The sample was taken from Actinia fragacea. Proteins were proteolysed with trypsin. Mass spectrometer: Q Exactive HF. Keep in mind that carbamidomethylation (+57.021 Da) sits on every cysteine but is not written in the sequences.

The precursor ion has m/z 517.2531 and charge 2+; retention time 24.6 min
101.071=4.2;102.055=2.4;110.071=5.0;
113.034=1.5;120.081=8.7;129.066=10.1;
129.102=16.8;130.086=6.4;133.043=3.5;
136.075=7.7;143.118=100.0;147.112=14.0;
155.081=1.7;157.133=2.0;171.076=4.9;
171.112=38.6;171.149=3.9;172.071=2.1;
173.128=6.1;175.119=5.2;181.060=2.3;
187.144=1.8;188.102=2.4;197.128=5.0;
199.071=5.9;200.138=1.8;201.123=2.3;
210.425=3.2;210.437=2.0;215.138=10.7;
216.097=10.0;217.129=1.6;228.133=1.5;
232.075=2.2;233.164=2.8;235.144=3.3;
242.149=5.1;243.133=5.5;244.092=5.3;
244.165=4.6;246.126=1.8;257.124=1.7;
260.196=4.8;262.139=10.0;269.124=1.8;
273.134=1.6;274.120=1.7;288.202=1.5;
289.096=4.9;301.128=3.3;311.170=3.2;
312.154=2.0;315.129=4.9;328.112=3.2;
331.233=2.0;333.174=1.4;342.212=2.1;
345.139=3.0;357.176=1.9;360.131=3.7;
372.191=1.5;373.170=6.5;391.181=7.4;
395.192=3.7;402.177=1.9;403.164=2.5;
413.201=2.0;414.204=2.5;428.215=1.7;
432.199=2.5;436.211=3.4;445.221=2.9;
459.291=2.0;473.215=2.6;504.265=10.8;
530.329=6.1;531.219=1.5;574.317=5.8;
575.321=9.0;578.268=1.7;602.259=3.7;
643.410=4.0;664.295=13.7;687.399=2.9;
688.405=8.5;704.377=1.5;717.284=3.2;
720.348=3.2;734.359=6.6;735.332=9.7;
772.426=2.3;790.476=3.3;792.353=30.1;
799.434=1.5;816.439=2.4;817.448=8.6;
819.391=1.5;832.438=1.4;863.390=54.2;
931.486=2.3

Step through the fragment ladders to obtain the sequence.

The precursor appears at m/z 517.2531 with charge 2+; its neutral mass is 1032.492 Da.

y series, reading in from the C-terminus, initial value water plus a proton (19.018):
y1 147.112: +128.094 = K
y2 262.139: +115.027 = D
y3 391.181: +129.042 = E
y4 504.265: +113.084 = L/I
y5 664.295: +160.030 = C(+57.02)
y6 735.332: +71.037 = A
y7 792.353: +57.021 = G
y8 863.390: +71.037 = A
Intact peptide (MH+) less the final y ion: 170.11 = possibly A + V, or G + L/I

Beginning at a proton (1.007), read the b ions from the N-terminus:
b2 171.112: +170.105 = possibly A + V, or G + L/I
b3 242.149: +71.037 = A

Combined: [gap 170.105]AGACLEDK. These steps give only the mass of each gap. L stands for leucine or isoleucine, which have the same mass.

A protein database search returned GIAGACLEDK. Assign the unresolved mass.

Gap 170.105 -> GI (170.106)
Calculated mass 1032.491 Da; observed 1032.492 Da.

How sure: very strong
Annotation: 101.07 (int AG-28), 102.06 (immonium E), 129.07 (int AG), 129.10 (y1-18), 130.09 (y1-17), 133.04 (immonium C(cam)), 143.12 (a2), 147.11 (y1), 171.11 (b2), 215.14 (int LE-28), 232.08 (int AC), 242.15 (b3), 243.13 (int LE), 246.13 (int CL-28), 262.14 (y2), 274.12 (int CL), 289.10 (int GAC), 360.13 (int AGAC), 373.17 (y3-18), 391.18 (y3), 402.18 (int GACL), 403.16 (int CLE), 432.20 (y8^2), 504.27 (y4), 664.30 (y5), 735.33 (y6), 792.35 (y7), 863.39 (y8)